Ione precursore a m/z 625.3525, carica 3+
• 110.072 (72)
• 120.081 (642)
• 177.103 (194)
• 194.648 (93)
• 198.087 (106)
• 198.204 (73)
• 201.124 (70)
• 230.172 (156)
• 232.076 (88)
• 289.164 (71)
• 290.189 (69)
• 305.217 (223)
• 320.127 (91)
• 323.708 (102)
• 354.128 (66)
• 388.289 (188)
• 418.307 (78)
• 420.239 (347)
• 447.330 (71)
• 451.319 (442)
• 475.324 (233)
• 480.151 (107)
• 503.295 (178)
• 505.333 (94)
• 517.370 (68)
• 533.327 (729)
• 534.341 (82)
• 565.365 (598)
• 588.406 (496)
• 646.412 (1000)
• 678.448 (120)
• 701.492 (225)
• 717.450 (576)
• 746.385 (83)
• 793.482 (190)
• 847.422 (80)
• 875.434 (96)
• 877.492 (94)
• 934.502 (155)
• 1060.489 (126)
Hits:
- [TMTpro]-DIIAC[Carbamidomethyl]GFDINK[TMTpro]: secure
Calculated mass: 1873.0265 Da | Error: +4.9 ppm | Bonds covered: 9 of 10 | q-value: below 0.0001 | Protein match: Tryptophan--tRNA ligase, cytoplasmic (Wars1, P32921) | Taxon: Mus musculus | Order taken from the database: C5-G6
Annotation: y1 451.319 | y2 565.365 | y3 678.448 | y4 793.482 | b1 420.239 | b2 533.327 | b3 646.412 | b4 717.450 | b6 934.502 | a2 505.333 | AC[Carbamidomethyl] internal 232.076 | GFD internal 320.127 | Imm-F 120.081 | intact tag 305.217

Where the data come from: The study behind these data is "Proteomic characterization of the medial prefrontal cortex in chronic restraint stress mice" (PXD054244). The sample was prepared from Mus musculus. Sample conditions: material: medial prefrontal cortex. Enzyme used for proteolysis: trypsin. Run on Orbitrap Fusion Lumos.